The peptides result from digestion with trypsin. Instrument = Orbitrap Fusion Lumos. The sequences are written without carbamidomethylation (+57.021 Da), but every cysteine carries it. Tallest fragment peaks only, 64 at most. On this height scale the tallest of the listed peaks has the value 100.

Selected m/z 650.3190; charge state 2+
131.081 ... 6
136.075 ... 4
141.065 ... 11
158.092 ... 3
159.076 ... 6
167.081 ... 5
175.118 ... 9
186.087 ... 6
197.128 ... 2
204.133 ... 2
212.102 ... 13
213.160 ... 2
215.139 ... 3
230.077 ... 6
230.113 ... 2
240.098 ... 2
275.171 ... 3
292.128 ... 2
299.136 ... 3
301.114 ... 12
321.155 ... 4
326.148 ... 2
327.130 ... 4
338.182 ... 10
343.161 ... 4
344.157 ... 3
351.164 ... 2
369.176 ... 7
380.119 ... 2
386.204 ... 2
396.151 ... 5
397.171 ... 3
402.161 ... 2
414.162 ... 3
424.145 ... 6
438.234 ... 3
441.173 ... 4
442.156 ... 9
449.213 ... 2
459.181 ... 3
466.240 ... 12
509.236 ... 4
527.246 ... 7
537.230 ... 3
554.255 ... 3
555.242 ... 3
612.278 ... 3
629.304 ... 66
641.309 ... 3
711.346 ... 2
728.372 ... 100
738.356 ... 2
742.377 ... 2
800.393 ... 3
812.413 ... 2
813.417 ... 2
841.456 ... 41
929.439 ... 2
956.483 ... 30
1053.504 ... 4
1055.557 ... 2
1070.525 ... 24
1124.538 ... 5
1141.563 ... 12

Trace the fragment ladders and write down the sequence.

Neutral precursor mass: 1298.623 Da, from m/z 650.3190 at charge 2+.

y ladder from the C-terminus, baseline water + proton = 19.018:
y1 175.118: +156.100 = R
y2 338.182: +163.064 = Y
y3 466.240: +128.058 = Q
y4 629.304: +163.064 = Y
y5 728.372: +99.068 = V
y6 841.456: +113.084 = L/I
y7 956.483: +115.027 = D
y8 1070.525: +114.042 = N
y9 1141.563: +71.038 = A
From the last y ion to the intact peptide (MH+): 158.07 = a gap that could be A + S, or G + T

Here is the b series, read from the N-terminus and starting from a proton (1.007):
b2 159.076: +158.069 = a gap that could be A + S, or G + T
b3 230.113: +71.037 = A
b4 344.157: +114.044 = N
b5 459.181: +115.024 = D

That gives (158.069 Da)ANDLVYQYR; these steps do not settle the rest. Any L could be I.

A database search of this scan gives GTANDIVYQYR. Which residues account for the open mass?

GT weighs 158.069, for the gap of 158.069.
Its calculated mass is 1298.626 Da, and the precursor gives 1298.623.

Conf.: secure
Interpreted peaks: 728.372 is y5; 629.304 is y4; 841.456 is y6; 956.483 is y7; 1070.525 is y8; 212.102 is b3-18; 466.240 is y3; 301.114 is internal AND; 1141.563 is y9; 141.065 is b2-18; 338.182 is y2; 175.118 is y1; 442.156 is b5-17; 230.077 is internal ND; 131.081 is a2; 159.076 is b2; 186.087 is internal AN; 1124.538 is y9-17; 327.130 is b4-17; 1053.504 is y8-17; 441.173 is b5-18; 136.075 is imm Y; 321.155 is y2-17; 343.161 is internal NDI; 459.181 is b5; 554.255 is b6-18; 612.278 is y4-17; 555.242 is b6-17; 158.092 is y1-17; 344.157 is b4; 641.309 is p-18^2; 449.213 is y3-17; 230.113 is b3; 402.161 is internal TAND; 292.128 is internal YQ; 711.346 is y5-17; 213.160 is internal IV; 326.148 is b4-18